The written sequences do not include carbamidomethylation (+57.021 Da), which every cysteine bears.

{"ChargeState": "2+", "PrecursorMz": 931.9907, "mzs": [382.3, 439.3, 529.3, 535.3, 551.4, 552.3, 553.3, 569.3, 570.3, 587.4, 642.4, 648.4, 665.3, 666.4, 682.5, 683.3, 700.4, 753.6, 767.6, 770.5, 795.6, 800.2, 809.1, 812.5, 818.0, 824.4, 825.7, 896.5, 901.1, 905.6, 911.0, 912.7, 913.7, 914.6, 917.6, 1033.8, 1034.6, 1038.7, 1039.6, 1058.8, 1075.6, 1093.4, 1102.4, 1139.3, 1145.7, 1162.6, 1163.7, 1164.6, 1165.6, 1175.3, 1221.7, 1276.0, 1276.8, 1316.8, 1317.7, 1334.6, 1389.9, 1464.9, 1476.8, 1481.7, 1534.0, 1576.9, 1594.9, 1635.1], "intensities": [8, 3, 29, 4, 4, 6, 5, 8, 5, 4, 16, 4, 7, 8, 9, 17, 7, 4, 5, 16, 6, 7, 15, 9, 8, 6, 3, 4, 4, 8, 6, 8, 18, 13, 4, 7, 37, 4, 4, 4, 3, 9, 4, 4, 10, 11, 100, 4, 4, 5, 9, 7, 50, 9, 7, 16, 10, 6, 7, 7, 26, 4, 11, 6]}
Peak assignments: 382.3 is y3, 529.3 is y4, 569.3 is b6-H2O, 587.4 is b6, 642.4 is y5, 682.5 is b7-H2O, 683.3 is b7-NH3, 700.4 is b7, 753.6 is y6-NH3, 767.6 is y13++, 770.5 is y6, 809.1 is y14-H2O++, 812.5 is b8-NH3, 818.0 is y14++, 1034.6 is y8, 1075.6 is b10-H2O, 1093.4 is b10, 1145.7 is y9-H2O, 1163.7 is y9, 1164.6 is y9 M+1, 1221.7 is b11, 1276.8 is y10, 1316.8 is b12-H2O, 1334.6 is b12, 1389.9 is y11, 1476.8 is y12, 1481.7 is b13, 1534.0 is y13, 1576.9 is b14-H2O, 1594.9 is b14, 1635.1 is y14
Best match: NNTGSLIETYQIFLNK(+8) 99%
PTMs: a heavy SILAC label on K16; Organism: Staphylococcus aureus; Precursor neutral mass: 1861.967 Da

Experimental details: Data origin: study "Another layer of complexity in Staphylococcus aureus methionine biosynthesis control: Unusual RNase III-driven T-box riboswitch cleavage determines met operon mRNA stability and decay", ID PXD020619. Sample species: Staphylococcus aureus subsp. aureus str. Newman. Sample details: strain: Newman; material: cells; medium: chemically defined medium without methionine; treatment: methionine addition after methionine deprivation; dose: 10 mM methionine. Digestion of the proteins employed trypsin. Fragment masses are of low resolution, good to about 0.5 m/z.